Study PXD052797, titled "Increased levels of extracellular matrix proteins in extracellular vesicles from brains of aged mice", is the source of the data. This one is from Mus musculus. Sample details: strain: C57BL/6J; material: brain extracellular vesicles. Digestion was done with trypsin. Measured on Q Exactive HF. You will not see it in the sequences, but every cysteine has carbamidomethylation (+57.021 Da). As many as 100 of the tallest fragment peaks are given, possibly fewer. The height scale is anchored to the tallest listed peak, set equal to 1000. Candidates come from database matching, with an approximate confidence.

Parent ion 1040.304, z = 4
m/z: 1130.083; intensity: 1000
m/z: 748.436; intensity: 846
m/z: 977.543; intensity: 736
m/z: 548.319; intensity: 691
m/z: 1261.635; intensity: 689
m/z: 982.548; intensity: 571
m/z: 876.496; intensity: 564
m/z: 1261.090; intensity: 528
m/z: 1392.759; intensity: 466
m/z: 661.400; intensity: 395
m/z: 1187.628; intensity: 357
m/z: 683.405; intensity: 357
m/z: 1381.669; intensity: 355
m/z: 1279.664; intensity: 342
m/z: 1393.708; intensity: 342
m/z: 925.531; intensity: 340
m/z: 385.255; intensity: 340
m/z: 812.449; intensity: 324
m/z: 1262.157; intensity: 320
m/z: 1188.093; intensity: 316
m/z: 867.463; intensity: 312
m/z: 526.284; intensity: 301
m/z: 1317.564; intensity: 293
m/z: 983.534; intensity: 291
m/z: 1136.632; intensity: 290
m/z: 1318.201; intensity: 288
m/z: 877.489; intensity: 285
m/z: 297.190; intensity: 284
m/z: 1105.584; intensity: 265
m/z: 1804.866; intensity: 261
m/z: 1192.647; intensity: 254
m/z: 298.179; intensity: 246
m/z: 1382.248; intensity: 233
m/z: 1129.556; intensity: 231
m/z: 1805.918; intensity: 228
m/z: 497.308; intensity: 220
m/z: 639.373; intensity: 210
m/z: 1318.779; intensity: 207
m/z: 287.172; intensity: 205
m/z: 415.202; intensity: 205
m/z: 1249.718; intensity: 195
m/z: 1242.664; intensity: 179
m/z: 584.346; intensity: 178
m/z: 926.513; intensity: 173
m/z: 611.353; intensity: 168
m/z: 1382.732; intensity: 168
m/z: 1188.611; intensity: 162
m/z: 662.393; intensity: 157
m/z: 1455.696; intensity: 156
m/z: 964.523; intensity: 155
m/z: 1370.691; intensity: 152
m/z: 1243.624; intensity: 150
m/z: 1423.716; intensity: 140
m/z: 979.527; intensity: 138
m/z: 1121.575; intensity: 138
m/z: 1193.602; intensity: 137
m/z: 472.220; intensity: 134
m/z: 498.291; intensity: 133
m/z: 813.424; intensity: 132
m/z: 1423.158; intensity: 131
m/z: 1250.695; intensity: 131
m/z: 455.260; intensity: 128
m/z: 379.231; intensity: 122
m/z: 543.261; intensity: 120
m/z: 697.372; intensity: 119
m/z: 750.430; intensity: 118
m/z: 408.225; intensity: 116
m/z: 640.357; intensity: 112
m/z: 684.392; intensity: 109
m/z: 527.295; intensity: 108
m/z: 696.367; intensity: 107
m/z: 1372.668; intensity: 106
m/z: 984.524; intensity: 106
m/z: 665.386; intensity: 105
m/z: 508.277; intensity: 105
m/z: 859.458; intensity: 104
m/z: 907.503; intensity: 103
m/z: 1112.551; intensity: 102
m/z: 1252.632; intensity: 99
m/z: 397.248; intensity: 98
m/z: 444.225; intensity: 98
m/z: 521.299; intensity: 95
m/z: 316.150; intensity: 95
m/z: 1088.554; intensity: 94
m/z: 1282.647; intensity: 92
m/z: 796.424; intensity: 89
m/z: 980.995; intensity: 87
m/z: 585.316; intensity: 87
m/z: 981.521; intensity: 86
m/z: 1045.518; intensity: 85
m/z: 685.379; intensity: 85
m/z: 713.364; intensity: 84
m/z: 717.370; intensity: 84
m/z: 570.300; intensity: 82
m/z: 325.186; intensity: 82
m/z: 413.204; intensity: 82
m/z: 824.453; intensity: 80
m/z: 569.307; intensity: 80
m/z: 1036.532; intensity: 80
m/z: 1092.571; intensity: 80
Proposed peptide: TGKPLSVELGPGIM[Oxidation]GAIFDGIQRPLSDISSQTQSIYIPR - 0.99
Modified residues: oxidation on M14
Molecular formula: C184H301N49O58S
Monoisotopic mass: 4157.1831 Da
Bonds covered: 20 of 38
Protein: V-type proton ATPase catalytic subunit A (Atp6v1a, P50516)
Position in protein: 82-120
Organism: Mus musculus
Assigned peaks: y6 (748.436); y8 (977.543); y4 (548.319); y11-H2O (1261.635); b10 (982.548); y7 (876.496); y12 (1392.759); y5 (661.400); y21++ (1187.628); b7 (683.405); y11 (1279.664); b9 (925.531); y3 (385.255); b8 (812.449); int. PLSVE (526.284); b12 (1136.632); y9 (1105.584); y10 (1192.647); b35++ (1805.918); b5 (497.308); int. PLSVEL (639.373); b3 (287.172); int. PGIM[Oxidation] (415.202); b13 (1249.718); b6 (584.346); y20-NH3++ (1121.575); int. PGIM[Oxidation]G (472.220); int. PGIM[Oxidation]GA (543.261); b7-H2O (665.386); y7-NH3 (859.458); y22-NH3++ (1252.632); int. PLSV (397.248); int. SVE (316.150); y9-NH3 (1088.554); int. LGPG (325.186); int. PLSD (413.204); y18-NH3++ (1036.532); y19-H2O++ (1092.571)